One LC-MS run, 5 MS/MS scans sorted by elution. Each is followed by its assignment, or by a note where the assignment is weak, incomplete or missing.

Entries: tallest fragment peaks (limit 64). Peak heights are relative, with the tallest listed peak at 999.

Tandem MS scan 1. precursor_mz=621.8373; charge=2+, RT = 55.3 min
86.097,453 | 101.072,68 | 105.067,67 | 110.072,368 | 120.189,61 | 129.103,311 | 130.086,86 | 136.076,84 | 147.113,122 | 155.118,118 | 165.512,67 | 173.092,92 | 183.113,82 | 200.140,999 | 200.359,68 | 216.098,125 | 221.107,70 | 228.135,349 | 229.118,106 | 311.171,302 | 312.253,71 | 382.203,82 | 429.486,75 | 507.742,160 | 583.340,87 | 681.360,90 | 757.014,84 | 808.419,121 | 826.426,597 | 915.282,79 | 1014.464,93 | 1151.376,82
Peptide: unknown

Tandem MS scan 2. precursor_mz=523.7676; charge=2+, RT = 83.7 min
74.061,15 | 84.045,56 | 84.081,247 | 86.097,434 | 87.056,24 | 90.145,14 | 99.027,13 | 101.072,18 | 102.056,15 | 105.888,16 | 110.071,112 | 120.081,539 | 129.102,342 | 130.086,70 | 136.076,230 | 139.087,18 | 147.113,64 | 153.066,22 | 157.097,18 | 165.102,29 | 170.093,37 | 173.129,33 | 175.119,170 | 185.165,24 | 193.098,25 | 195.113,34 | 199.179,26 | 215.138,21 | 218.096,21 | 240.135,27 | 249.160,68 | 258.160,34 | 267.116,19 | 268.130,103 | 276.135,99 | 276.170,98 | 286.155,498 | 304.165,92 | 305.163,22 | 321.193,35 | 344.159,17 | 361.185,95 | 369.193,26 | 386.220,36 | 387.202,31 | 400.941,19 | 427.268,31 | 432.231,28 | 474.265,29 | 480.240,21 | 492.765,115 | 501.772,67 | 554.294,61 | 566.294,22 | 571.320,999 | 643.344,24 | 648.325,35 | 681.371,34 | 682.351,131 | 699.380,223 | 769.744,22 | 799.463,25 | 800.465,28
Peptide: none found

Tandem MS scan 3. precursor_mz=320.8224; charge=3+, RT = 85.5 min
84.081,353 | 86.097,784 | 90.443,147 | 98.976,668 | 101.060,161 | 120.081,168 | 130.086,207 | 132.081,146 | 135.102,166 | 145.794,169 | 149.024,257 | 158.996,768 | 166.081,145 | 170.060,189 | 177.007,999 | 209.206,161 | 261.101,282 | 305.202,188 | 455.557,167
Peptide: no reliable match

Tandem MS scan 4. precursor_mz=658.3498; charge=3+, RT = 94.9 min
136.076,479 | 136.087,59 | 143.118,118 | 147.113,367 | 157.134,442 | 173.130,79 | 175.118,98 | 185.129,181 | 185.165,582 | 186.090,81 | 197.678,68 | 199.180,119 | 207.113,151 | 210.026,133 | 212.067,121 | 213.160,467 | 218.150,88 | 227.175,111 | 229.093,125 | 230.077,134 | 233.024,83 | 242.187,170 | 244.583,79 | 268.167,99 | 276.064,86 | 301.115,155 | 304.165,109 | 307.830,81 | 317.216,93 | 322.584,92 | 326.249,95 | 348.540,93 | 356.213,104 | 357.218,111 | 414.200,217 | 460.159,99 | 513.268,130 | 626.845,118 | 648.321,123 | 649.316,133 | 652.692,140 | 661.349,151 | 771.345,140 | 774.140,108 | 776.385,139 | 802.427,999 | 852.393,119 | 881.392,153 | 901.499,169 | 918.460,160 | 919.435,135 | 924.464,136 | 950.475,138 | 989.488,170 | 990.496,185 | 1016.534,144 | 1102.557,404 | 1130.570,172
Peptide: no reliable match

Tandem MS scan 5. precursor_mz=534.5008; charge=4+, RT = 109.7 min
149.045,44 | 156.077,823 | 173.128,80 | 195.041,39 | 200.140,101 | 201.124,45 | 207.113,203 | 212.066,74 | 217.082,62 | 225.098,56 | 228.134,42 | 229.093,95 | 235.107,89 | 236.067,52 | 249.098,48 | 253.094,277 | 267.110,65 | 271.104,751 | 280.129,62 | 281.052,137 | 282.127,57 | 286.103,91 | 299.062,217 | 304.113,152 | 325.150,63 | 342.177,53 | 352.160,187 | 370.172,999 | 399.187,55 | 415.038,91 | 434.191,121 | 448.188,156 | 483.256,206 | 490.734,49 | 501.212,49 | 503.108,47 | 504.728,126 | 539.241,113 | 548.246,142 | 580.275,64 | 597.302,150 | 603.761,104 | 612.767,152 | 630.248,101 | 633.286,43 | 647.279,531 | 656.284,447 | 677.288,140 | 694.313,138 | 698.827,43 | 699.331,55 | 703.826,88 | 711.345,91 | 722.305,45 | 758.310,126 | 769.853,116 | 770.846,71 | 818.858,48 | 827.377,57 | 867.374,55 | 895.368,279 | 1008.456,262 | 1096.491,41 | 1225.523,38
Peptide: no peptide assigned

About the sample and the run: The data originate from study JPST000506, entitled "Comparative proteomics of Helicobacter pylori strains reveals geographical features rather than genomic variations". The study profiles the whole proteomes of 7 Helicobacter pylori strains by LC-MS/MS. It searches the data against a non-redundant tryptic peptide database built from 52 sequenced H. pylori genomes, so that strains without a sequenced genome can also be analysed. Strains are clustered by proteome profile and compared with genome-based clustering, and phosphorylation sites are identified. Conditions of this sample: organism: Helicobacter pylori. Proteolysis was carried out with trypsin.